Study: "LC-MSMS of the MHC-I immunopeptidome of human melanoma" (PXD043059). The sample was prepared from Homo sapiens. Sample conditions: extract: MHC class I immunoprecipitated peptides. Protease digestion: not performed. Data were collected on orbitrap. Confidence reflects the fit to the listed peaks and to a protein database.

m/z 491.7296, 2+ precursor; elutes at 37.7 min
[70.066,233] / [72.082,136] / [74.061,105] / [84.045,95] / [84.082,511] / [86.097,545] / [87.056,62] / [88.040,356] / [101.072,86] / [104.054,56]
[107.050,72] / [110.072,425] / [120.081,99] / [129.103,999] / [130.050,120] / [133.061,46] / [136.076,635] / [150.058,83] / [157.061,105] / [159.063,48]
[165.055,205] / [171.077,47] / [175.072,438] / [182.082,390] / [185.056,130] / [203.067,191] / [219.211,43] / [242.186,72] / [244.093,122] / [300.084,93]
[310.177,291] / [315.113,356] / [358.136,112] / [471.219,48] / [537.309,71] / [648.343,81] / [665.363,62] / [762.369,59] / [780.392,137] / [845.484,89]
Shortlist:
  DSDQNLKY | 0.99
Modifications: none
Molecular formula: C41H63N11O17
Calculated mass: 981.4403 Da
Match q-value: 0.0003
Organism: Homo sapiens
Ion assignments: 84.05 immonium Q-NH3, 84.08 immonium K-NH3, 86.10 immonium L/I, 87.06 immonium N, 88.04 a1, 101.07 immonium Q, 136.08 immonium Y, 175.07 a2, 182.08 y1, 185.06 b2-H2O, 203.07 b2, 242.19 internal-LK, 244.09 internal-DQ, 300.08 b3-H2O, 310.18 y2, 358.14 internal-DQN, 471.22 internal-DQNL, 537.31 y4, 648.34 y5-NH3, 665.36 y5, 780.39 y6